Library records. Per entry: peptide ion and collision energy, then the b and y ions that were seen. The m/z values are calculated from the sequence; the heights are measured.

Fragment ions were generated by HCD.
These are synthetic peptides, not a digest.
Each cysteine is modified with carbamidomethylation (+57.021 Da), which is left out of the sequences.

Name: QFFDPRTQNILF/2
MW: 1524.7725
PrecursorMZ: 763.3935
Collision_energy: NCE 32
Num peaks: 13
166.086 20 y1
276.134 15 b2
279.170 18 y2
423.203 6 b3
510.749 2 b8^2
538.230 4 b4
567.770 16 b9^2
988.557 100 y8
1020.490 4 b8
1103.584 5 y9
1134.533 18 b9
1247.617 10 b10
1250.653 9 y10

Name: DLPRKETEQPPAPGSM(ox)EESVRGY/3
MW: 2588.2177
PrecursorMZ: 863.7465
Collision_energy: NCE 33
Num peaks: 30
182.081 2 y1
229.118 12 b2
239.103 2 y2
395.204 7 y3
420.732 1 b7^2
482.272 5 b4
485.254 3 b8^2
494.272 9 y4
549.283 10 b9^2
581.304 17 y5
597.809 33 b10^2
610.367 4 b5
614.269 100 y11^2
646.336 10 b11^2
649.788 6 y12^2
681.854 21 b12^2
698.314 7 y13^2
710.347 15 y6
730.381 1 b13^2
746.840 78 y14^2
839.389 9 y7
969.500 19 b8
1048.484 1 b19^2
1073.457 3 y9
1097.559 44 b9
1130.478 8 y10
1227.531 26 y11
1298.568 3 y12
1362.701 6 b12
1395.621 4 y13

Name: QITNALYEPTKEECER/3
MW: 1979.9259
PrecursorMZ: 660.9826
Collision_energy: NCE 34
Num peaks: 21
175.119 27 y1
242.150 12 b2
304.162 6 y2
343.198 4 b3
425.690 13 y6^2
464.192 12 y3
476.214 10 y7^2
524.740 81 y8^2
589.261 8 y9^2
593.235 19 y4
670.793 18 y10^2
722.277 43 y5
727.335 20 y11^2
762.854 20 y12^2
850.372 26 y6
870.399 16 y14^2
951.420 22 y7
1048.473 100 y8
1177.515 22 y9
1340.579 23 y10
1453.663 4 y11

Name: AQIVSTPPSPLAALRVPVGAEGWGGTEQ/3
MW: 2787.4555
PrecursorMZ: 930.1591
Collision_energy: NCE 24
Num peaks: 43
147.076 46 y1
200.103 56 b2
276.119 16 y2
313.187 66 b3
377.167 8 y3
412.255 37 b4
434.188 14 y4
491.210 39 y5
499.287 9 b5
600.335 26 b6
677.289 10 y6
697.388 2 b7
734.310 20 y7
751.938 4 b15^2
778.397 2 y15^2
801.472 11 b16^2
863.353 8 y8
899.533 4 b18^2
928.044 2 b19^2
934.390 2 y9
954.502 2 y19^2
963.562 4 b20^2
991.412 16 y10
998.018 1 y20^2
1028.083 4 b21^2
1046.545 2 y21^2
1056.594 6 b22^2
1091.609 6 b11
1095.071 100 y22^2
1145.595 11 y23^2
1149.634 10 b23^2
1178.145 4 b24^2
1187.533 38 y12
1189.111 9 y24^2
1206.655 4 b25^2
1233.684 2 b13
1238.645 5 y25^2
1257.179 3 b26^2
1286.601 7 y13
1295.187 2 y26^2
1442.702 3 y14
1555.786 3 y15
1601.937 3 b16

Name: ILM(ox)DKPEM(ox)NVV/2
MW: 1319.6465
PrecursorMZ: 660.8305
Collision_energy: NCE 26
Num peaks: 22
118.086 2 y1
217.155 9 y2
227.175 38 b2
331.198 2 y3
374.211 13 b3
478.233 2 y4
495.735 13 b8^2
547.746 4 y9^2
552.757 100 b9^2
602.291 78 b10^2
604.289 11 y10^2
617.333 10 b5
704.328 10 y6
714.385 1 b6
832.423 5 y7
843.428 6 b7
947.450 15 y8
990.463 13 b8
1094.486 38 y9
1104.506 29 b9
1203.575 4 b10
1207.570 3 y10

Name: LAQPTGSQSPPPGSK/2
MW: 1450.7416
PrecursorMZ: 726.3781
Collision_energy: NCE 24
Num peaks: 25
147.113 3 y1
185.128 12 b2
234.145 1 y2
291.166 1 y3
313.187 46 b3
388.219 6 y4
485.272 6 y5
511.287 3 b5
568.309 2 b6
570.288 83 y12^2
582.325 28 y6
634.318 37 y13^2
655.341 2 b7
669.357 9 y7
669.836 2 y14^2
783.400 3 b8
797.415 4 y8
870.432 9 b9
884.447 4 y9
941.469 9 y10
967.484 1 b10
1042.516 6 y11
1064.537 2 b11
1139.569 100 y12
1267.628 2 y13

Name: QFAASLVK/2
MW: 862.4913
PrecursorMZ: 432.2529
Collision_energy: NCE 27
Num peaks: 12
147.113 45 y1
246.181 26 y2
276.134 6 b2
294.689 7 y6^2
347.171 2 b3
359.265 13 y3
368.224 4 y7^2
446.297 60 y4
517.334 62 y5
588.372 100 y6
717.393 1 b7
735.440 13 y7

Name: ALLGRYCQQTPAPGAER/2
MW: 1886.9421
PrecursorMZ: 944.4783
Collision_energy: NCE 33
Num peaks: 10
175.119 100 y1
185.128 12 b2
529.273 77 y5
697.363 96 y7
798.410 35 y8
926.469 20 y9
1191.594 50 b10
1359.684 63 b12
1377.622 57 y12
1713.838 13 b16

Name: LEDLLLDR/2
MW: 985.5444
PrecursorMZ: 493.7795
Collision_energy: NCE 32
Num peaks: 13
175.119 17 y1
243.134 27 b2
258.661 1 y4^2
290.146 6 y2
315.203 1 y5^2
358.161 26 b3
403.230 22 y3
471.245 4 b4
516.314 30 y4
584.329 1 b5
629.398 27 y5
744.425 100 y6
873.468 34 y7

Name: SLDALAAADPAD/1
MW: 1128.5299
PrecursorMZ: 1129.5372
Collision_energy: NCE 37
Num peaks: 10
134.045 1 y1
201.123 35 b2
205.082 5 y2
302.135 48 y3
316.150 100 b3
387.187 61 b4
417.162 5 y4
500.271 10 b5
571.309 7 b6
642.346 2 b7

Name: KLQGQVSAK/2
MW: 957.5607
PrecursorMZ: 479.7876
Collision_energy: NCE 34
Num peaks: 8
147.113 100 y1
218.150 28 y2
242.186 19 b2
305.182 35 y3
370.245 17 b3
589.330 67 y6
717.389 89 y7
830.473 99 y8

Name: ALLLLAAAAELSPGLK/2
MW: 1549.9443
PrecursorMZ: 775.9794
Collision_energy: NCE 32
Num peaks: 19
147.113 15 y1
185.128 35 b2
260.197 6 y2
298.213 100 b3
317.218 7 y3
411.297 45 b4
414.271 93 y4
501.303 39 y5
524.381 10 b5
595.418 10 b6
614.387 14 y6
666.455 10 b7
743.430 16 y7
814.467 38 y8
885.504 50 y9
956.541 58 y10
1027.578 75 y11
1140.662 35 y12
1253.746 8 y13

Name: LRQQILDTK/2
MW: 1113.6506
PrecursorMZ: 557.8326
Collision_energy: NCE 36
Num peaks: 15
147.113 23 y1
248.160 70 y2
263.658 3 b4^2
270.192 5 b2
320.200 2 b5^2
363.187 11 y3
398.251 3 b3
476.271 5 y4
526.310 19 b4
589.356 3 y5
639.394 20 b5
752.478 16 b6
845.473 2 y7
867.505 100 b7
968.552 7 b8

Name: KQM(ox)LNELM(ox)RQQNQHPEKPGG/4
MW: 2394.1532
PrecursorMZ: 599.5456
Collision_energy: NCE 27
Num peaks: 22
230.114 12 y3
292.656 24 y6^2
361.185 7 y7^2
425.214 4 y8^2
516.254 4 b12^3
545.939 12 y14^3
546.265 13 y10^2
558.940 4 b13^3
584.304 100 y6
588.797 5 b9^2
604.626 49 b14^3
626.967 6 y16^3
664.662 10 y17^3
713.674 24 y18^3
716.855 5 b11^2
721.363 7 y7
722.690 8 b17^3
756.360 53 y19^3
760.366 10 b6
773.877 6 b12^2
837.906 22 b13^2
906.436 8 b14^2